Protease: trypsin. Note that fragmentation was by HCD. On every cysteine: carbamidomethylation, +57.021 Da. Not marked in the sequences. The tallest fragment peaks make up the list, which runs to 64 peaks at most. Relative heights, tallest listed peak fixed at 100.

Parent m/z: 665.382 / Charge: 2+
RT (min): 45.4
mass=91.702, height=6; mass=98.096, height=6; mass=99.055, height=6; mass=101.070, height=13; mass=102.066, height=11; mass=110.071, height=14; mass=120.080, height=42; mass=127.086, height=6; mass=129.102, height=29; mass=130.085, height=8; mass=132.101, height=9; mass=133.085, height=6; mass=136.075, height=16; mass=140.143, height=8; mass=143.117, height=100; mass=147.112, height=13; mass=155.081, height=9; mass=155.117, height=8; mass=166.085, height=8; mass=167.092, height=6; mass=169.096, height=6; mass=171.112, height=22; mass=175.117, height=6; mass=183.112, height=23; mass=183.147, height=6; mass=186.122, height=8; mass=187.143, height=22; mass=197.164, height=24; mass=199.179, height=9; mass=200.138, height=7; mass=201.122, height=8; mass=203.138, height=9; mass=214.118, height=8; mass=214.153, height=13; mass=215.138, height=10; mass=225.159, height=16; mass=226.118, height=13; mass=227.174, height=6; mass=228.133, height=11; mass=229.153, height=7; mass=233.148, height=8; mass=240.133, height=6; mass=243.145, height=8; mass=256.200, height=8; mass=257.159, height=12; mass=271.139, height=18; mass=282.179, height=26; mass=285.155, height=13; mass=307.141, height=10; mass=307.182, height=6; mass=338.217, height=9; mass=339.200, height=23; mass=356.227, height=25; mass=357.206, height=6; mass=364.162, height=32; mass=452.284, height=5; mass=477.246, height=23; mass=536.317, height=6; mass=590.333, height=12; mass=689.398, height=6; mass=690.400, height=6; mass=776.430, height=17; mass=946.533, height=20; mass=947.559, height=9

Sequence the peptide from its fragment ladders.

The precursor sits at m/z 665.382 with charge 2+, so the neutral mass is 1328.749 Da.

Here is the y series, read from the C-terminus and starting from water plus a proton (19.018):
y1 147.112: +128.094 = K
y2 307.141: +160.029 = C(+57.02)
y3 364.162: +57.021 = G
y4 477.246: +113.084 = L/I
y5 590.333: +113.087 = L/I
y6 689.398: +99.065 = V
y7 776.430: +87.032 = S
y9 946.533: +170.103 = maybe A + V, or G + L/I; order not shown
Delta mass, final y ion to intact peptide (MH+): 383.22 = unidentified residues

In the b series, reading runs from the N-terminus and begins at a proton (1.007):
b2 171.112: +170.105 = maybe A + V, or G + L/I; order not shown
b3 228.133: +57.021 = G
b4 285.155: +57.022 = G

The complement of y 946.533 lies 99.08 from b 285.155: V

Together the steps give {170.105}GGV{170.103}SVLLGCK, with each open stretch written as its mass. Any L could be I.

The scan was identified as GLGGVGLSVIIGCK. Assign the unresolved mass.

170.105 = GL (calculated 170.106)
170.103 = GL (calculated 170.106)
The peptide's calculated mass is 1328.749 Da.

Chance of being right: 99%
Peaks accounted for:
147.112	y1
307.141	y2
364.162	y3
477.246	y4
590.333	y5
689.398	y6
776.430	y7
946.533	y9
171.112	b2
228.133	b3
285.155	b4
129.102	y1-H2O
130.085	y1-NH3
536.317	b7-H2O
143.117	a2
200.138	a3
257.159	a4
214.118	int(GGV)
271.139	int(GGVG)